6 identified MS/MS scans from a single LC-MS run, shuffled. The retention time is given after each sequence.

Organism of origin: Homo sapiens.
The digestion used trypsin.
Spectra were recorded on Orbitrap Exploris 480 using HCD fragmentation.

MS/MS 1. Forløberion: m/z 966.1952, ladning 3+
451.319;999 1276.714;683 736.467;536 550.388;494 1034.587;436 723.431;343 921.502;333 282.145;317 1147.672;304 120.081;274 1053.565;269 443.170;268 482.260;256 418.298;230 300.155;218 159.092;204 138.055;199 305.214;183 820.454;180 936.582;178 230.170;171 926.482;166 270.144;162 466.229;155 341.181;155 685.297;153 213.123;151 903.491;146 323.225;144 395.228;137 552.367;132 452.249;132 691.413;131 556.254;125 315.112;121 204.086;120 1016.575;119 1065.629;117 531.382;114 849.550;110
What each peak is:
  159.092 immonium W
  305.214 cleaved tag
  315.112 PGC[Carbamidomethyl] internal
  418.298 b(1)
  443.170 PGC[Carbamidomethyl]Q internal
  451.319 y(1)
  531.382 b(2)
  550.388 y(2)
  556.254 PGC[Carbamidomethyl]QL internal
  685.297 PGC[Carbamidomethyl]QLE internal
  691.413 b(3)
  736.467 y(3)
  820.454 b(4)
  849.550 y(4)
  903.491 b(5)-H2O
  921.502 b(5)
  936.582 y(5)
  1016.575 b(6)-H2O
  1034.587 b(6)
  1065.629 y(6)
  1147.672 b(7)
  1276.714 b(8)
Proposed peptide: [TMTpro]-LLC[Carbamidomethyl]ETLLEPGC[Carbamidomethyl]QLESLWVK[TMTpro] (99%)
Eluted at 105.2 min

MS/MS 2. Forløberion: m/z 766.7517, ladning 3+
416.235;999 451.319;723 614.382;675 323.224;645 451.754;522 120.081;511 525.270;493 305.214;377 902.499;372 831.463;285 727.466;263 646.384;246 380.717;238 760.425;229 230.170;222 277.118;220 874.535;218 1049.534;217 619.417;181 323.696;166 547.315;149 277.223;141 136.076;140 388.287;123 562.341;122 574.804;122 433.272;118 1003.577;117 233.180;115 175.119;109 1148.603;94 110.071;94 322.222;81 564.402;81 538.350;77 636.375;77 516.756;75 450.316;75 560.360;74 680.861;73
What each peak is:
  120.081 immonium F
  136.076 immonium Y
  277.118 FE internal
  305.214 cleaved tag
  433.272 b(1)
  451.319 y(1)
  547.315 b(2)
  614.382 y(2)
  646.384 b(3)
  727.466 y(3)
  760.425 b(4)
  831.463 b(5)
  874.535 y(4)
  902.499 b(6)
  1003.577 y(5)
  1049.534 b(7)
  1148.603 b(8)
Proposed peptide: [TMTpro]-QNVNAAM[Oxidation]VFEFLYK[TMTpro] (99%)
Eluted at 102.1 min

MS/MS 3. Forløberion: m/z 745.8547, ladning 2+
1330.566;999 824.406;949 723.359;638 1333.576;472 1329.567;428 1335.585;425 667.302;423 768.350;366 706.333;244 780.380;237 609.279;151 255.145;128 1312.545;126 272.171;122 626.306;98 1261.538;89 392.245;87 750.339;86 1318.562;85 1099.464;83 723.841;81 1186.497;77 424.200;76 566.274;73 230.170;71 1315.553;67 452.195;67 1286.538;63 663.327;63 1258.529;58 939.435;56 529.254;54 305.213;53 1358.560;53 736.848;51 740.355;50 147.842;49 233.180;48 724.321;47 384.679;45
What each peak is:
  255.145 y(2)-NH3
  272.171 y(2)
  305.213 cleaved tag
  392.245 b(1)
  452.195 PPPC[Carbamidomethyl] internal
  529.254 y(4)
  609.279 y(5)-NH3
  626.306 y(5)
  667.302 b(3)
  706.333 y(6)-NH3
  723.359 y(6)
  736.848 precursor-H2O++
  740.355 a(4)
  750.339 b(4)-H2O
  768.350 b(4)
  824.406 y(7)
  939.435 y(8)
  1099.464 y(9)
Proposed peptide: [TMTpro]-SC[Carbamidomethyl]DTPPPC[Carbamidomethyl]PR (99%)
Eluted at 29.2 min

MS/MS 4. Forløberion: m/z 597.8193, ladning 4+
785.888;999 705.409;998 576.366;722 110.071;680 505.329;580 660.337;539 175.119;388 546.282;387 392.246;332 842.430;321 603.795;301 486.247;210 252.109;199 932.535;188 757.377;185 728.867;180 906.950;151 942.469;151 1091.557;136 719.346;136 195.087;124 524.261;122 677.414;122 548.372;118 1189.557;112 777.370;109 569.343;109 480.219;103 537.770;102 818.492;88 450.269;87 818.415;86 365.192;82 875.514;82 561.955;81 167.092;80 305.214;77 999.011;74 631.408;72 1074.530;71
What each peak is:
  110.071 immonium H
  167.092 GH-CO internal
  175.119 y(1)
  195.087 GH internal
  252.109 GGH internal
  305.214 cleaved tag
  365.192 LGGH internal
  392.246 b(1)
  486.247 y(11)+++
  505.329 b(2)
  524.261 y(13)+++
  537.770 y(8)-NH3++
  546.282 y(8)++
  548.372 a(3)
  561.955 y(14)+++
  576.366 b(3)
  603.795 y(9)++
  660.337 y(10)++
  677.414 a(4)
  705.409 b(4)
  719.346 y(5)-NH3
  728.867 y(11)++
  757.377 y(12)++
  777.370 y(13)-NH3++
  785.888 y(13)++
  818.415 y(6)-NH3
  818.492 b(5)
  842.430 y(14)++
  875.514 b(6)
  906.950 y(15)++
  932.535 b(7)
  942.469 y(16)++
  999.011 y(17)++
  1074.530 y(8)-NH3
  1091.557 y(8)
  1189.557 y(9)-NH3
Proposed peptide: [TMTpro]-SLAELGGHLDQQVEEFRR (99%)
Eluted at 75.6 min

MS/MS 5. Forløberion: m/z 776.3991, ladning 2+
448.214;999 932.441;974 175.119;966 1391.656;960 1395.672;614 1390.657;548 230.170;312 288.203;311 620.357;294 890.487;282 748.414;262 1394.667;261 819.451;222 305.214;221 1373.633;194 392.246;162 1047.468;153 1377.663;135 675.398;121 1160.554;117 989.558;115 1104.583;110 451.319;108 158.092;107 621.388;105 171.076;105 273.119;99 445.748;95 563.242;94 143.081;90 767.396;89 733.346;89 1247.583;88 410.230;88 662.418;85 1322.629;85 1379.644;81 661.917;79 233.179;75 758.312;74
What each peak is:
  143.081 AA internal
  158.092 y(1)-NH3
  175.119 y(1)
  273.119 y(2)-NH3
  305.214 cleaved tag
  392.246 b(1)
  448.214 y(4)
  563.242 y(5)
  620.357 b(3)
  733.346 y(7)
  748.414 b(5)
  767.396 precursor-H2O++
  819.451 b(6)
  890.487 b(7)
  932.441 y(10)
  989.558 b(8)
  1047.468 y(11)
  1104.583 b(9)
  1160.554 y(12)
Proposed peptide: [TMTpro]-SLDGAAAVDSADR (99%)
Eluted at 48.7 min

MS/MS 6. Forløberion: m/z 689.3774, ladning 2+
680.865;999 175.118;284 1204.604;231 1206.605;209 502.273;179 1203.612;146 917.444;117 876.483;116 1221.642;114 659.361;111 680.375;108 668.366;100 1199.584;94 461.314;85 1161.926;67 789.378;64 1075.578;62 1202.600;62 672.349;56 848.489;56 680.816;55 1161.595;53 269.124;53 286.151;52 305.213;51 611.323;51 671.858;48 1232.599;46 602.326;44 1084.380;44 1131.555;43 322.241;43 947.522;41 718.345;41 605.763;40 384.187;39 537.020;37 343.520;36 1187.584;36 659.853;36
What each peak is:
  175.118 y(1)
  286.151 y(2)-NH3
  305.213 cleaved tag
  461.314 b(1)
  502.273 y(4)
  602.326 b(8)++
  680.375 precursor-H2O++
  680.865 precursor-NH3++
  718.345 y(6)
  789.378 y(7)
  848.489 a(5)
  876.483 b(5)
  917.444 y(8)
  947.522 b(6)
  1075.578 b(7)
Proposed peptide: [TMTpro]-RQASEAQQR (99%)
Eluted at 15.4 min